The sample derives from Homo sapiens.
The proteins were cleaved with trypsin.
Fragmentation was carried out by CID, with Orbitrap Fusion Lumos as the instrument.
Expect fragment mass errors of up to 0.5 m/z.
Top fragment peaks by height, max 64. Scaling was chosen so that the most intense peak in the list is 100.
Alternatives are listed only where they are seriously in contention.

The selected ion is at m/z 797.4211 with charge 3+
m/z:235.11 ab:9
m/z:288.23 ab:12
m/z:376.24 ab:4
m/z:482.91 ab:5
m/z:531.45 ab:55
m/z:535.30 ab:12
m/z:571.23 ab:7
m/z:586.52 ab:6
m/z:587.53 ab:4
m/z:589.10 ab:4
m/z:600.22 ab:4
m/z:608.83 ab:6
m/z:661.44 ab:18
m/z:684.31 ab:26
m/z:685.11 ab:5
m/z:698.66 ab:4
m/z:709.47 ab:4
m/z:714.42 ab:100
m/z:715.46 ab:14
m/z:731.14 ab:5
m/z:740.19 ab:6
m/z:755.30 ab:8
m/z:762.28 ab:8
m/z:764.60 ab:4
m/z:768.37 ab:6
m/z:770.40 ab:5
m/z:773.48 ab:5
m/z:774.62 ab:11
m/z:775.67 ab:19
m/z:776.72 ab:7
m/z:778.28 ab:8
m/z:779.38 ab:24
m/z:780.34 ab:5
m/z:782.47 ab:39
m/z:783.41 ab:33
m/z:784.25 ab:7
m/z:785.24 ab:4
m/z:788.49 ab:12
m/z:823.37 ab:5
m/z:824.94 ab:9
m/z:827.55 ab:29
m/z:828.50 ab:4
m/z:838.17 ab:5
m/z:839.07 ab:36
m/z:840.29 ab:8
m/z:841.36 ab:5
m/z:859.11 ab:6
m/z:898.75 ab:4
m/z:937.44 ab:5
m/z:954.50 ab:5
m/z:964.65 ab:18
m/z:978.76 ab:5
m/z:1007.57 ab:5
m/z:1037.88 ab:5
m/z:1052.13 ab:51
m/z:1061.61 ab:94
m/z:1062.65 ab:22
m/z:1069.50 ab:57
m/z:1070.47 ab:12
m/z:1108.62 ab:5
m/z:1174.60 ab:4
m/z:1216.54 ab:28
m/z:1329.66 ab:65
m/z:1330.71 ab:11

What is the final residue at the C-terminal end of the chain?
R = arginine.

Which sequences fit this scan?
1. [+229.1629]-C[+57.0215]FFVGNDFLPHLPSLEIR (0.99)

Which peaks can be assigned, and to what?
288.23 -> y2, 714.42 -> y6, 827.55 -> y7, 964.65 -> y8, 482.91 -> y8^2, 1061.61 -> y9, 531.45 -> y9^2, 1174.60 -> y10, 661.44 -> y11^2, 684.31 -> b3, 954.50 -> b6, 1069.50 -> b7, 535.30 -> b7^2, 1216.54 -> b8, 1329.66 -> b9, 782.47 -> b11^2, 839.07 -> b12^2, 1052.13 -> b16^2, 1108.62 -> b17^2, 937.44 -> b6-NH3, 773.48 -> b11-H2O^2, 685.11 -> b3 M+1, 715.46 -> y6 M+1, 828.50 -> y7 M+1, 1062.65 -> y9 M+1, 1070.47 -> b7 M+1, 1330.71 -> b9 M+1

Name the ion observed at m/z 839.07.
m/z 839.07 is due to b12^2, that is, the first 12 residues (CFFVGNDFLPHL), charge 2+.

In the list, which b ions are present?
b3, b6, b7, b8, b9, b11, b12, b16 and b17.

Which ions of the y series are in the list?
y2, y6, y7, y8, y9, y10 and y11.